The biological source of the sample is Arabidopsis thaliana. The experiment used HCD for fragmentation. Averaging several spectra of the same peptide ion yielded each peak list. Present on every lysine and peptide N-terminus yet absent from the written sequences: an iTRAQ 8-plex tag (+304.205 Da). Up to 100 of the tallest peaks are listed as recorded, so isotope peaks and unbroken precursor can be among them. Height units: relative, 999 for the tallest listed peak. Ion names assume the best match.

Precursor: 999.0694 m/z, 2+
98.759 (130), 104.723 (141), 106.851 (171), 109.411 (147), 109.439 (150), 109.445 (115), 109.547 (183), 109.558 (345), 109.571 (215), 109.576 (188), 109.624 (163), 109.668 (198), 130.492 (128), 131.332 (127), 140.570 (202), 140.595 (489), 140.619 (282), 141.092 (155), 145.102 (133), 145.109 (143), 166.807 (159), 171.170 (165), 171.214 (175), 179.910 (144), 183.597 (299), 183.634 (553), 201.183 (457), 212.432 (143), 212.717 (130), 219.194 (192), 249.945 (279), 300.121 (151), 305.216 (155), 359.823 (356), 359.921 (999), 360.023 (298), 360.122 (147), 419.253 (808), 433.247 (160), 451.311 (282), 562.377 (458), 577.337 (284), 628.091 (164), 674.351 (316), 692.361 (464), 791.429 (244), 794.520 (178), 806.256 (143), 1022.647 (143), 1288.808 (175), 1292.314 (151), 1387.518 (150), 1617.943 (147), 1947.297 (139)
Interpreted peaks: {"305.216": "whole tag", "419.253": "b1", "451.311": "y1", "577.337": "a2", "674.351": "b3-H2O", "692.361": "b3", "791.429": "b4"}
Leading candidate: NWSVPDSLPFVK
Match probability: 90%
Alternative assignments: none found
PTMs: only the fixed ones; Elemental formula: C80[13C]14H145N21[15N]2O24; Calculated mass: 1996.1243 Da; Intensity explained: 20%; Backbone bonds with an ion: 4 of 11; Protein: Glutathione S-transferase DHAR3, chloroplastic (DHAR3, Q8LE52); Protein's organism: Arabidopsis thaliana